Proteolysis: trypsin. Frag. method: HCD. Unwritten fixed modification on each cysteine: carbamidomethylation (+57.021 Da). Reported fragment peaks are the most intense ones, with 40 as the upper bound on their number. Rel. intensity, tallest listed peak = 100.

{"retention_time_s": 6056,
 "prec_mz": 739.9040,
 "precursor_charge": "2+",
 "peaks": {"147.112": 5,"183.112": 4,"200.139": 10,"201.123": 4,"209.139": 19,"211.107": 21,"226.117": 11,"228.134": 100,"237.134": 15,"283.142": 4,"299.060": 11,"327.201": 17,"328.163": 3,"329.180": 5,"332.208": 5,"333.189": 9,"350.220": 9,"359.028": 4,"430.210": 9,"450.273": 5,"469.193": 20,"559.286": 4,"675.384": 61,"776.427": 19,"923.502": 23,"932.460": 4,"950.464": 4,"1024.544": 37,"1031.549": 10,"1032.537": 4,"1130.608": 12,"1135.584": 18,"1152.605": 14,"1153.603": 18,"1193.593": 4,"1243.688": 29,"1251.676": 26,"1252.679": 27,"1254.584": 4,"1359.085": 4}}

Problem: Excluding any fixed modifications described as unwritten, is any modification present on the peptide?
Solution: None to report.

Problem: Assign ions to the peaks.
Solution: 228.134 -> b2, 675.384 -> y6, 1024.544 -> y9, 1252.679 -> y11 13C, 1251.676 -> y11, 923.502 -> y8, 211.107 -> b2-NH3, 776.427 -> y7, 1135.584 -> y10-NH3, 1153.603 -> y10 13C, 327.201 -> b3, 1152.605 -> y10, 226.117 -> int. PQ, 200.139 -> a2, 430.210 -> int. PQGF, 329.180 -> int. VQT, 450.273 -> y4, 147.112 -> y1, 283.142 -> int. PQG

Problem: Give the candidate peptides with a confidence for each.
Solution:
1) VQVQTFTPQGFVK [very high]
Probable co-eluting peptide: HVIVVEEIIDTGR, charge 2, m/z 740.41; its peaks: 237.134 -> b2, 333.189 -> y3, 350.220 -> b3, 1130.608 -> y10, 1243.688 -> y11